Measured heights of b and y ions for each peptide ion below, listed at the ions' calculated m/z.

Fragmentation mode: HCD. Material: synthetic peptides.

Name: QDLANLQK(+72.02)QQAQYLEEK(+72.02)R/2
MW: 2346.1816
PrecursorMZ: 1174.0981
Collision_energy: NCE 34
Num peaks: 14
175.119 86 y1
244.093 36 b2
357.177 35 b3
375.235 40 y2
633.320 30 y4
655.341 23 b6
746.404 50 y5
909.468 41 y6
1037.526 36 y7
1108.563 100 y8
1236.622 59 y9
1364.680 66 y10
1564.797 78 y11
1692.855 47 y12

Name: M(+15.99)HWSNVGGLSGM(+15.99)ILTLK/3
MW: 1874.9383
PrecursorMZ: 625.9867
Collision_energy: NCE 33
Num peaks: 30
147.113 32 y1
260.197 24 y2
285.102 38 b2
336.632 4 b5^2
361.245 42 y3
386.166 4 b6^2
396.238 3 y7^2
414.677 5 b7^2
439.754 6 y8^2
443.187 7 b8^2
471.181 29 b3
474.329 30 y4
496.296 2 y9^2
499.729 4 b9^2
543.245 3 b10^2
558.213 13 b4
587.413 20 y5
645.274 4 b12^2
672.256 63 b5
734.448 9 y6
771.324 25 b6
791.470 47 y7
828.346 11 b7
878.502 100 y8
885.367 95 b8
991.586 6 y9
998.451 7 b9
1048.607 14 y10
1105.629 20 y11
1142.505 4 b11

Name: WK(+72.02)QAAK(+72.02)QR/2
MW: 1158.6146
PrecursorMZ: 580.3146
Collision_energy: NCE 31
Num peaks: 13
175.119 19 y1
303.178 17 y2
387.203 53 b2
487.275 4 y7^2
493.259 3 b7^2
503.294 17 y3
515.261 8 b3
574.331 27 y4
586.298 4 b4
645.368 58 y5
773.426 100 y6
857.452 1 b6
973.543 16 y7